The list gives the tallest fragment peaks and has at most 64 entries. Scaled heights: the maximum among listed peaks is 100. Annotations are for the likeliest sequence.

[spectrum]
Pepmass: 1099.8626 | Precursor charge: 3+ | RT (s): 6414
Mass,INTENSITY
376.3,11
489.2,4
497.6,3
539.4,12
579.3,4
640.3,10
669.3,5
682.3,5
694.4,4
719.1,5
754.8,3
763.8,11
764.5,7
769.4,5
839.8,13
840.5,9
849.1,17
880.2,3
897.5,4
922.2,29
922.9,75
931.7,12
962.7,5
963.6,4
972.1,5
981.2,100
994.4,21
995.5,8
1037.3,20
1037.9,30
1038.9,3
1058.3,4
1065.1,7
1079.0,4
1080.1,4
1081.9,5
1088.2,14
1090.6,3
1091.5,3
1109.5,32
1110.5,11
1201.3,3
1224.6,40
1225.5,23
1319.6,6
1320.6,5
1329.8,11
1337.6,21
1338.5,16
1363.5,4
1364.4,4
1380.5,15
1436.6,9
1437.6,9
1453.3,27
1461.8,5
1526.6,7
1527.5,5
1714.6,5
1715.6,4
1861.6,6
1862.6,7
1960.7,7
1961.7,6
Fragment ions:
mz,ion
376.3,y1 +K(+229.16)
539.4,y2 +Y
640.3,y3 +T
769.4,y4 +E
897.5,y5 +Q
994.4,y6 +P
497.6,y6++
1109.5,y7 +D
1224.6,y8 +D
1337.6,y9 +I
669.3,y9++
1436.6,y10 +V
579.3,b3 +(+229.16)-SVY
694.4,b4 +D
1363.5,b10
1526.6,b11 +Y
763.8,b11++
1714.6,b13 +ST
1861.6,b14 +F
931.7,b14++
1960.7,b15 +V
981.2,b15++
1037.9,b16++ +I
1201.3,b19++ +DDP
1329.8,b21++ +QE
1380.5,b22++ +T
1461.8,b23++ +Y
1091.5,y7-H2O
1319.6,y9-H2O
1088.2,y16-H2O++
849.1,b13-H2O++
922.9,b14-H2O++
972.1,b15-H2O++
995.5,y6 isotope
1110.5,y7 isotope
1338.5,y9 isotope
1364.4,b10 isotope
1437.6,y10 isotope
1527.5,b11 isotope
1715.6,b13 isotope
1862.6,b14 isotope
1961.7,b15 isotope
Proposed sequence: (+229.16)-SVYDGPEQEEYSTFVIDDPQETYK(+229.16) (confidence 0.99)
Modified residues: a TMT 6/10/11-plex tag on the N-terminus and a TMT 6/10/11-plex tag on K24; Calculated mass: 3296.5654 Da; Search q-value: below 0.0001; Protein: Ras GTPase-activating protein 3 (Rasa3, Q60790); Residues: 755-778

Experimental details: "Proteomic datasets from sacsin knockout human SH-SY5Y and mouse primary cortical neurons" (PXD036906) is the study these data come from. Taxonomy: Mus musculus. Cleaved with trypsin. Frag. method: CID. Fragments were measured at unit resolution, so match them within 0.5 m/z.